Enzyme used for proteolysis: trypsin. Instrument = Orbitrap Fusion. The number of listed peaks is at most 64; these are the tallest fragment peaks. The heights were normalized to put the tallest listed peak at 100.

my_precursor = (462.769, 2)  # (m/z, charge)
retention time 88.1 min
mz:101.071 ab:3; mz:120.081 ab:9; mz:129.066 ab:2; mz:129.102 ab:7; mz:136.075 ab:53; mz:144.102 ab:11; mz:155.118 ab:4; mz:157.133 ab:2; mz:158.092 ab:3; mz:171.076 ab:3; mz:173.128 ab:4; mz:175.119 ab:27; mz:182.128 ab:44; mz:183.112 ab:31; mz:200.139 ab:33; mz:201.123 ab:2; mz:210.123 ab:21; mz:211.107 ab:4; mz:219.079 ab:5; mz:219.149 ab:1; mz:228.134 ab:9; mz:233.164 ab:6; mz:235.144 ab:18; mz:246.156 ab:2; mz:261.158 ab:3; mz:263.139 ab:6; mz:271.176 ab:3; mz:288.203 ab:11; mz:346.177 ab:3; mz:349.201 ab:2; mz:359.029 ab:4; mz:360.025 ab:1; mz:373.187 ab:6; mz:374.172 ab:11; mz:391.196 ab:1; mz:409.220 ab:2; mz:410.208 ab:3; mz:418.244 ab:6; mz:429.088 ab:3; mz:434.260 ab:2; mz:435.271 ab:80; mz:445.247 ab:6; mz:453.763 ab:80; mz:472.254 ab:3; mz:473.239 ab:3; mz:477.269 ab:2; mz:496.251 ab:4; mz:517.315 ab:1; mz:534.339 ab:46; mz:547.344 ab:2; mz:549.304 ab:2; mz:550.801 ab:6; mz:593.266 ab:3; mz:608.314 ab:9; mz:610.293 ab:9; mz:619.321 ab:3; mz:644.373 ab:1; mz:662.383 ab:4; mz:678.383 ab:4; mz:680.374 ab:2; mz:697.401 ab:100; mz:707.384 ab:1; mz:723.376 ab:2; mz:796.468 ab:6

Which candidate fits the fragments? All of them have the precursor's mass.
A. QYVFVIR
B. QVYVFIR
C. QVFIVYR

Selected: B, QVYVFIR.

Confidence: high
Fragment assignments: 101.071 is a(1) | 120.081 is imm. F | 136.075 is imm. Y | 158.092 is y(1)-NH3 | 175.119 is y(1) | 200.139 is a(2) | 210.123 is b(2)-H2O | 211.107 is b(2)-NH3 | 228.134 is b(2) | 233.164 is internal FI-CO | 235.144 is internal VY-CO | 261.158 is internal FI | 263.139 is internal VY | 271.176 is y(2)-NH3 | 288.203 is y(2) | 349.201 is y(5)++ | 373.187 is b(3)-H2O | 374.172 is b(3)-NH3 | 391.196 is b(3) | 410.208 is internal YVF | 418.244 is y(3)-NH3 | 435.271 is y(3) | 453.763 is prec-H2O++ | 472.254 is b(4)-H2O | 473.239 is b(4)-NH3 | 517.315 is y(4)-NH3 | 534.339 is y(4) | 619.321 is b(5)-H2O | 680.374 is y(5)-NH3 | 697.401 is y(5) | 796.468 is y(6)